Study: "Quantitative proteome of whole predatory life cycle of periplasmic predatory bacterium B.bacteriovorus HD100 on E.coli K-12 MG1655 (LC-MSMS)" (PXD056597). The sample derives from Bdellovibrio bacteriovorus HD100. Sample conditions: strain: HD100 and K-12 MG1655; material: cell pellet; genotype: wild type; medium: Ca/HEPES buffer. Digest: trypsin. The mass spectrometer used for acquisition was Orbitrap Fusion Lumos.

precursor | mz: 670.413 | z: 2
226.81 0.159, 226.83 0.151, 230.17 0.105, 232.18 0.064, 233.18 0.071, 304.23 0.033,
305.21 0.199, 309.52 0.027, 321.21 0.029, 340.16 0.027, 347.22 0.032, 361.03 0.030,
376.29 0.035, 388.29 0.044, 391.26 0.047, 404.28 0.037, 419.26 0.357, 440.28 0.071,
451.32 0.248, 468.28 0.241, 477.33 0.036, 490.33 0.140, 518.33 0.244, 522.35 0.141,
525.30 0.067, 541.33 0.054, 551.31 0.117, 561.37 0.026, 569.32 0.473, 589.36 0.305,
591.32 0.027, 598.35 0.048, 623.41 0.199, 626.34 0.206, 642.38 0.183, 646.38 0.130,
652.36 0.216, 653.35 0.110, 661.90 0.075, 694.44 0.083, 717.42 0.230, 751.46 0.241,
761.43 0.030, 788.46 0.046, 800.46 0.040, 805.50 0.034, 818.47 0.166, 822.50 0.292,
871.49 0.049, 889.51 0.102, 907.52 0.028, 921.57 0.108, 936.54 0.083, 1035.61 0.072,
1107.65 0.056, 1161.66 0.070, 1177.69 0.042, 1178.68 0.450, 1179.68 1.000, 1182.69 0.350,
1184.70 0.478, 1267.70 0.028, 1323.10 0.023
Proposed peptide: [+304.2071]-NVAGATAK[+304.2071], 99%
Mods: a TMTpro tag on the N-terminus and a TMTpro tag on K8; Chemical formula: C46[13C]14H104N12[15N]4O17; Monoisotopic mass: 1338.8116 Da; Bond coverage: 7 of 7; Protein: Lipoprotein (Bd0193, Q6MR99); Residues: 480-487; Observed mass: 1338.811 Da; Residues the ladder does not order: none
Peaks accounted for:
226.81 0.159 <none>, 226.83 0.151 <none>, 230.17 0.105 <none>, 232.18 0.064 <none>, 233.18 0.071 <none>, 304.23 0.033 <none>,
305.21 0.199 <tag ion>, 309.52 0.027 <none>, 321.21 0.029 <none>, 340.16 0.027 <none>, 347.22 0.032 <none>, 361.03 0.030 <none>,
376.29 0.035 <none>, 388.29 0.044 <none>, 391.26 0.047 <a1>, 404.28 0.037 <none>, 419.26 0.357 <b1>, 440.28 0.071 <none>,
451.32 0.248 <y1>, 468.28 0.241 <none>, 477.33 0.036 <none>, 490.33 0.140 <a2>, 518.33 0.244 <b2>, 522.35 0.141 <y2>,
525.30 0.067 <none>, 541.33 0.054 <none>, 551.31 0.117 <none>, 561.37 0.026 <a3>, 569.32 0.473 <none>, 589.36 0.305 <b3>,
591.32 0.027 <none>, 598.35 0.048 <none>, 623.41 0.199 <y3>, 626.34 0.206 <none>, 642.38 0.183 <none>, 646.38 0.130 <b4>,
652.36 0.216 <none>, 653.35 0.110 <none>, 661.90 0.075 <p-NH3 2+>, 694.44 0.083 <y4>, 717.42 0.230 <b5>, 751.46 0.241 <y5>,
761.43 0.030 <none>, 788.46 0.046 <none>, 800.46 0.040 <b6-H2O>, 805.50 0.034 <none>, 818.47 0.166 <b6>, 822.50 0.292 <y6>,
871.49 0.049 <b7-H2O>, 889.51 0.102 <b7>, 907.52 0.028 <none>, 921.57 0.108 <y7>, 936.54 0.083 <none>, 1035.61 0.072 <none>,
1107.65 0.056 <none>, 1161.66 0.070 <none>, 1177.69 0.042 <none>, 1178.68 0.450 <none>, 1179.68 1.000 <none>, 1182.69 0.350 <none>,
1184.70 0.478 <none>, 1267.70 0.028 <none>, 1323.10 0.023 <none>